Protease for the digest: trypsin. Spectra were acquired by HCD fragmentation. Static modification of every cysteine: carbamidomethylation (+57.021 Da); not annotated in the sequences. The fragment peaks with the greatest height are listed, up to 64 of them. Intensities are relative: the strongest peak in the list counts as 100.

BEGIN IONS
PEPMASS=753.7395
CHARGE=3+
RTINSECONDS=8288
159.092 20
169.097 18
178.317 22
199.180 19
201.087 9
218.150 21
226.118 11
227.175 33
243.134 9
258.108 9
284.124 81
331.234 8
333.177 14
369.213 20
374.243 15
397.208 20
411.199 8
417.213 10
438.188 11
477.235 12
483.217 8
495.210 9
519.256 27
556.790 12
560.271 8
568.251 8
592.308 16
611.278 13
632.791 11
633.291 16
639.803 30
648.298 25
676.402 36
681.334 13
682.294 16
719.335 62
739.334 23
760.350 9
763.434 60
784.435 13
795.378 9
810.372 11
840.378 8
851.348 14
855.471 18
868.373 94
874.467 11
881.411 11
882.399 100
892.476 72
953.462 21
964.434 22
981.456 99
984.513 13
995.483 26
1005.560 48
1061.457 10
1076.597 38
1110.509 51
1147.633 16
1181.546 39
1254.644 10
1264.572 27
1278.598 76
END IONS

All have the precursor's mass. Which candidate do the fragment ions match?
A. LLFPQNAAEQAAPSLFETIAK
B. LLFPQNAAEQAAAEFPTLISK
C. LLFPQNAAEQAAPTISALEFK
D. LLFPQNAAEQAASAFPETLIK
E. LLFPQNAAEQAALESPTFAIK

Answer: E (LLFPQNAAEQAALESPTFAIK).

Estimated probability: 98%
Annotation: 199.180 (a(2)) | 227.175 (b(2)) | 331.234 (y(3)) | 374.243 (b(3)) | 411.199 (internal PQNA) | 417.213 (internal PTFA) | 611.278 (internal PQNAAE) | 676.402 (y(6)) | 763.434 (y(7)) | 784.435 (b(7)) | 855.471 (b(8)) | 874.467 (y(8)-H2O) | 892.476 (y(8)) | 984.513 (b(9)) | 1005.560 (y(9)) | 1076.597 (y(10)) | 1147.633 (y(11)) | 1254.644 (b(12))
Likely interfering peptide: WNHGPFEIPADIYAEWDAK [z=3] - 218.150 (y(2)) | 333.177 (y(3)) | 438.188 (b(3)) | 495.210 (b(4)) | 519.256 (y(4)) | 648.298 (y(5)) | 719.335 (y(6)) | 739.334 (b(6)) | 868.373 (b(7)) | 882.399 (y(7)) | 981.456 (b(8)) | 995.483 (y(8)) | 1110.509 (y(9)) | 1181.546 (y(10)) | 1264.572 (b(11)) | 1278.598 (y(11))